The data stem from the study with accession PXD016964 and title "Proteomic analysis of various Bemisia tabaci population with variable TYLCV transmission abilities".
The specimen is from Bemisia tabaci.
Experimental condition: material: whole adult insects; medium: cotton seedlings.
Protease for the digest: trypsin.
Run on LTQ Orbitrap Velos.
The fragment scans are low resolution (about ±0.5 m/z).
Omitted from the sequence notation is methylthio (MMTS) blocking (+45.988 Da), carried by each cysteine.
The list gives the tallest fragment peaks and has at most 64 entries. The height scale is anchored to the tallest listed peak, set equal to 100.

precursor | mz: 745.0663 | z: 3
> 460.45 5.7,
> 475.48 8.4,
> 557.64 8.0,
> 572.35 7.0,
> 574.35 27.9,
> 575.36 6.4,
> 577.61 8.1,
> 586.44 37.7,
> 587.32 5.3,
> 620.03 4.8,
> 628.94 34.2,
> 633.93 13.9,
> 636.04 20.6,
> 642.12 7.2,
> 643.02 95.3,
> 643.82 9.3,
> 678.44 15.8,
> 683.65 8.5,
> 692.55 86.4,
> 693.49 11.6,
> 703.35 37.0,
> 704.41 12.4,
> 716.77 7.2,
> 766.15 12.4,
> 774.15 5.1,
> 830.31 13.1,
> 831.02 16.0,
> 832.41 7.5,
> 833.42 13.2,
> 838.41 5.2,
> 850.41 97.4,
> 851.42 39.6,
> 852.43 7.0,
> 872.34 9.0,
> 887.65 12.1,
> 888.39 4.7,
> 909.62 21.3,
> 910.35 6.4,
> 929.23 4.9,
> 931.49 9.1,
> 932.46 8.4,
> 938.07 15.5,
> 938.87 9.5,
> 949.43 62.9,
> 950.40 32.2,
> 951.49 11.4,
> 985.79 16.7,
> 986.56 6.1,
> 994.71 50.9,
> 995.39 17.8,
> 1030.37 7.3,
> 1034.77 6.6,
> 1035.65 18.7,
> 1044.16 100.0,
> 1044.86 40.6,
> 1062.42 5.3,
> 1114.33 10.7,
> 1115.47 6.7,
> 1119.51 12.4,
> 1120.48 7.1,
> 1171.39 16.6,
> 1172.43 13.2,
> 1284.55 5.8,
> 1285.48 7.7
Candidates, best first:
1) IGSHITGGDLYGIVFENTLVK, 99%
Modifications: none; Share of listed intensity explained: 68%; Bonds covered: 11 of 20; Order taken from the database: I1-D9, L10-Y11
Interpreted peaks: 557.64: b(11)++ | 574.35: y(5)+ | 575.36: y(5)+ M+1 | 586.44: b(12)++ | 633.93: b(13)-H2O++ | 643.02: b(13)++ | 692.55: b(14)++ | 703.35: y(6)+ | 704.41: y(6)+ M+1 | 766.15: b(15)++ | 830.31: b(16)++ | 832.41: y(7)-H2O+ | 833.42: y(7)-NH3+ | 838.41: b(9)+ | 850.41: y(7)+ | 851.42: y(7)+ M+1 | 887.65: b(17)++ | 931.49: y(8)-H2O+ | 938.07: b(18)++ | 949.43: y(8)+ | 950.40: y(8)+ M+1 | 994.71: b(19)++ | 1044.16: b(20)++ | 1062.42: y(9)+ | 1119.51: y(10)+ | 1120.48: y(10)+ M+1 | 1171.39: b(12)+ | 1172.43: b(12)+ M+1 | 1284.55: b(13)+